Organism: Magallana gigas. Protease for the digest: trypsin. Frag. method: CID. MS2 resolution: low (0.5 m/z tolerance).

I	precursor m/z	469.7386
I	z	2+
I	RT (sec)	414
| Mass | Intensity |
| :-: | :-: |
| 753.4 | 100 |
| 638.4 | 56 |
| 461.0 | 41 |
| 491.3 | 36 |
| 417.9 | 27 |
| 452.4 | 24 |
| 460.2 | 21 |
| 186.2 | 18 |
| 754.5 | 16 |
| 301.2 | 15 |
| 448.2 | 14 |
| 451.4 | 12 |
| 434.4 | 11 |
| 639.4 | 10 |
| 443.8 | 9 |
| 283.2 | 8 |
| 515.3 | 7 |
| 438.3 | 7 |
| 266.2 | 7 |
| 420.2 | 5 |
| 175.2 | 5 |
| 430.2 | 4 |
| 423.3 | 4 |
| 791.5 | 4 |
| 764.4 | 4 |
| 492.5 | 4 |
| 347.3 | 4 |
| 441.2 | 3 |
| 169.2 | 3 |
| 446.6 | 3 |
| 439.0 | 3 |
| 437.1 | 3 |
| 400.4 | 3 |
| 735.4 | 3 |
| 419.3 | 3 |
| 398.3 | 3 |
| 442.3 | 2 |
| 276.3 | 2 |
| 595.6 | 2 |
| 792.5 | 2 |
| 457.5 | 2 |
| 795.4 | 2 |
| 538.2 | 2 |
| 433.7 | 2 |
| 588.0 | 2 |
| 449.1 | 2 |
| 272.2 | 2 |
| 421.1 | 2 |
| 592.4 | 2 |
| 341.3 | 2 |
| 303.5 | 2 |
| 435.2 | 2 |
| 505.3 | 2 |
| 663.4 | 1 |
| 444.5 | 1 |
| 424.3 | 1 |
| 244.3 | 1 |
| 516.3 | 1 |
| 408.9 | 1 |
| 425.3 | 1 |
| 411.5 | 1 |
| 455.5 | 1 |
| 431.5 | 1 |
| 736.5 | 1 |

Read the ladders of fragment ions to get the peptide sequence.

Precursor record: m/z 469.7386 | charge 2+ | neutral mass 937.463 Da.

y series read C-terminus first; origin at water plus a proton (19.018):
y1 175.2: +156.2 = R
y2 276.3: +101.1 = T
y3 347.3: +71.0 = A
y4 434.4: +87.1 = S
y5 491.3: +56.9 = G
y6 638.4: +147.1 = F
y7 753.4: +115.0 = D
Last y ion to whole peptide (MH+): 185.1 = tentatively A + N, or G + K/Q, order unknown

Stepping through the b ions from the N-terminus, beginning from a proton (1.007):
b2 186.2: +185.2 = tentatively A + N, or G + K/Q, order unknown
b3 301.2: +115.0 = D
b4 448.2: +147.0 = F
b ion 764.4: +316.2 = residues left unassigned
From: last b ion; to: whole peptide (MH+ - H2O); difference: 156.1 = R

Reading, N- to C-terminus: <gap 185.2>DFGSATR (unresolved stretches are given as masses).

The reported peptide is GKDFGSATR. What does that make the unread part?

The gap of 185.2 is GK, calculated 185.116.
The peptide's calculated mass is 937.462 Da.

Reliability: firm, 99%
Ions assigned: 169.2 b2-NH3, 175.2 y1, 186.2 b2, 276.3 y2, 283.2 b3-H2O, 301.2 b3, 347.3 y3, 430.2 b4-H2O, 434.4 y4, 435.2 y4 M+1, 448.2 b4, 449.1 b4 M+1, 461.0 precursor-H2O^2, 491.3 y5, 492.5 y5 M+1, 638.4 y6, 639.4 y6 M+1, 735.4 y7-H2O, 736.5 y7-H2O M+1, 753.4 y7, 754.5 y7 M+1, 764.4 b8